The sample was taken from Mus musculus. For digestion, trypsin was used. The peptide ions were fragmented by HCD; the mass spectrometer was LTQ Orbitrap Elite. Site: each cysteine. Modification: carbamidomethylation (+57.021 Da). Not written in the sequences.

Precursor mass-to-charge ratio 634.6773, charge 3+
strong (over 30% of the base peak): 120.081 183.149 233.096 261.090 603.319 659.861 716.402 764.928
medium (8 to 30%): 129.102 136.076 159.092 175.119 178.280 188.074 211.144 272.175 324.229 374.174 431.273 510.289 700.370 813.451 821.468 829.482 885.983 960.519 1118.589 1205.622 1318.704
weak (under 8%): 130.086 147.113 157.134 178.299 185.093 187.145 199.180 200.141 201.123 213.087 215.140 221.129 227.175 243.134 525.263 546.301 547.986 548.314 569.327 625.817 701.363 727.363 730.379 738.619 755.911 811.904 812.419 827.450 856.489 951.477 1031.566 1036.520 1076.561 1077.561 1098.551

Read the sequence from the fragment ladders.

The neutral mass is 1901.010 Da for the 3+ precursor at m/z 634.6773.

y series (read from the C-terminus; start 19.018, water plus a proton):
y1 147.113: +128.095 = K
y3 431.273: +284.160 = a gap, perhaps Q + R
y4 546.301: +115.028 = D
y5 603.319: +57.018 = G
y6 716.402: +113.083 = L/I
y7 829.482: +113.080 = L/I
y8 960.519: +131.037 = M
y9 1031.566: +71.047 = A
y10 1118.589: +87.023 = S
y11 1205.622: +87.033 = S
y12 1318.704: +113.082 = L/I
Intact peptide (MH+) less the final y ion: 583.31 = a gap, left open

The b-ion series, read from the N-terminus, with a start of 1.007 (one proton):
b2 261.090: +260.083 = a gap, perhaps E + M
b3 374.174: +113.084 = L/I

Across the two ladders, b 374.174 to the complement of y 1318.704: 210.15 = a gap, perhaps L/I + P

These singly charged ions give only part of the sequence: [260.083]L[210.15]LSSAMLLGD[284.160]K. Leu and Ile weigh the same, so both are written L.

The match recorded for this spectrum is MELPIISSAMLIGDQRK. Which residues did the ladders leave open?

260.083 = ME (calculated 260.083)
210.15 = PI (calculated 210.137)
284.160 = QR (calculated 284.160)
Calculated mass 1901.011 Da; observed 1901.010 Da.

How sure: very high
Annotation:
- 261.090: b2
- 764.928: y14(2+)
- 233.096: a2
- 603.319: y5
- 183.149: int(LP-CO)
- 716.402: y6
- 659.861: y12(2+)
- 211.144: int(LP)
- 510.289: y14(3+)
- 129.102: y1-H2O
- 821.468: y15(2+)
- 431.273: y3
- 1205.622: y11
- 960.519: y8
- 374.174: b3
- 1318.704: y12
- 324.229: int(LPI)
- 885.983: y16(2+)
- 829.482: y7
- 1118.589: y10
- 199.180: int(II-CO)
- 147.113: y1
- 1031.566: y9
- 215.140: int(EL-CO)
- 201.123: int(IS)
- 547.986: y15(3+)
- 243.134: int(EL)
- 130.086: y1-NH3
- 569.327: int(PIISSA)
- 546.301: y4
- 227.175: int(II)
- 755.911: y14-H2O(2+)